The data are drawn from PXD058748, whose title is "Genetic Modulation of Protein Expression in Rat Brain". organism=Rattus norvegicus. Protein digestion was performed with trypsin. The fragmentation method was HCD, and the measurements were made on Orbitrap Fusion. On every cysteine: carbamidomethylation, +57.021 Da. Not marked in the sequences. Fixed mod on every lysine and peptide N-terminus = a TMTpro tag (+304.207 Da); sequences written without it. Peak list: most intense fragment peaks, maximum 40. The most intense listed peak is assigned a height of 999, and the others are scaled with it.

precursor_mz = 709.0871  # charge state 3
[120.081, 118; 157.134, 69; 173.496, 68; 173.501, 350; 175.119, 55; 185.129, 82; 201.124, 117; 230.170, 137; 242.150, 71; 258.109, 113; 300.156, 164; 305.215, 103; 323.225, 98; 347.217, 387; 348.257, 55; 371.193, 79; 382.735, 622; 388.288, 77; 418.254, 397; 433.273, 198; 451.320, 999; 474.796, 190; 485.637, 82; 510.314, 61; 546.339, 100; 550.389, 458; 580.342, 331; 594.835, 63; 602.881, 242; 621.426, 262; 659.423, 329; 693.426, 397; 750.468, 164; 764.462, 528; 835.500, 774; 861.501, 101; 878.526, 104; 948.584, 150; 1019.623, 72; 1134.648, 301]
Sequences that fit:
- QFLAALADLQEAVK, 0.99
Mods: only the fixed ones
Precursor error: -2.1 ppm
Bonds covered: 13 of 13
From protein: Protein TANC1 (Tanc1, Q6F6B3)
Residues: 1375-1388
Neutral mass: 2124.239 Da
Ions assigned:
[120.081, 118 <imm F>; 157.134, 69 <int. LA-CO>; 173.496, 68 <n/a>; 173.501, 350 <n/a>; 175.119, 55 <n/a>; 185.129, 82 <int. LA>; 201.124, 117 <n/a>; 230.170, 137 <n/a>; 242.150, 71 <int. LQ>; 258.109, 113 <int. QE>; 300.156, 164 <int. LAD>; 305.215, 103 <tag ion>; 323.225, 98 <n/a>; 347.217, 387 <n/a>; 348.257, 55 <n/a>; 371.193, 79 <int. LQE>; 382.735, 622 <n/a>; 388.288, 77 <n/a>; 418.254, 397 <n/a>; 433.273, 198 <b1>; 451.320, 999 <y1>; 474.796, 190 <n/a>; 485.637, 82 <n/a>; 510.314, 61 <n/a>; 546.339, 100 <n/a>; 550.389, 458 <y2>; 580.342, 331 <b2>; 594.835, 63 <n/a>; 602.881, 242 <n/a>; 621.426, 262 <y3>; 659.423, 329 <n/a>; 693.426, 397 <b3>; 750.468, 164 <y4>; 764.462, 528 <b4>; 835.500, 774 <b5>; 861.501, 101 <y5-NH3>; 878.526, 104 <y5>; 948.584, 150 <b6>; 1019.623, 72 <b7>; 1134.648, 301 <b8>]